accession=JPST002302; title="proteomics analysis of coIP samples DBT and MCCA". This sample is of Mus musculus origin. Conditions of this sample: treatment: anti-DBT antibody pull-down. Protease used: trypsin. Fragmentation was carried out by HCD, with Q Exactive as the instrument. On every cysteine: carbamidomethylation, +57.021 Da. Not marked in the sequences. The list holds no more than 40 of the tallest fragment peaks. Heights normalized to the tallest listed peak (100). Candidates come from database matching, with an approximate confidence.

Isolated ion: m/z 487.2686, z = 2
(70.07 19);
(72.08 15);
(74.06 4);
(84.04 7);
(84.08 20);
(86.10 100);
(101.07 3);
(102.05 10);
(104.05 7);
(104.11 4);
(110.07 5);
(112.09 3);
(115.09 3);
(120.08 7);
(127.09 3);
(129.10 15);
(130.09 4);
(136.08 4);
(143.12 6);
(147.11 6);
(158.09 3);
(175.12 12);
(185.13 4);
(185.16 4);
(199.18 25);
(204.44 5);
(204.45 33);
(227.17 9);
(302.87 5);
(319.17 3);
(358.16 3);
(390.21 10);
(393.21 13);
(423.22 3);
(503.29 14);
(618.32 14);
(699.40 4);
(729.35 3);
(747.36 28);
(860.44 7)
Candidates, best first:
1. ILQ[Deamidated]DIASGR (0.99)
Molecular formula: C41H72N12O15
Monoisotopic mass: 972.5240 Da
Mass error: -1.4 ppm
Matched intensity: 53%
Backbone bonds with an ion: 7 of 8
Observed mass: 972.523 Da
Residues the ladder does not order: S7-G8
Explained peaks: 86.10 [imm. L/I]; 747.36 [y7]; 199.18 [a2]; 503.29 [y5]; 618.32 [y6]; 175.12 [y1]; 390.21 [y4]; 227.17 [b2]; 860.44 [y8]; 185.13 [IA internal]; 112.09 [imm. R-NH3]; 158.09 [y1-NH3]; 729.35 [y7-H2O]; 358.16 [LQ[Deamidated]D internal]; 319.17 [y3]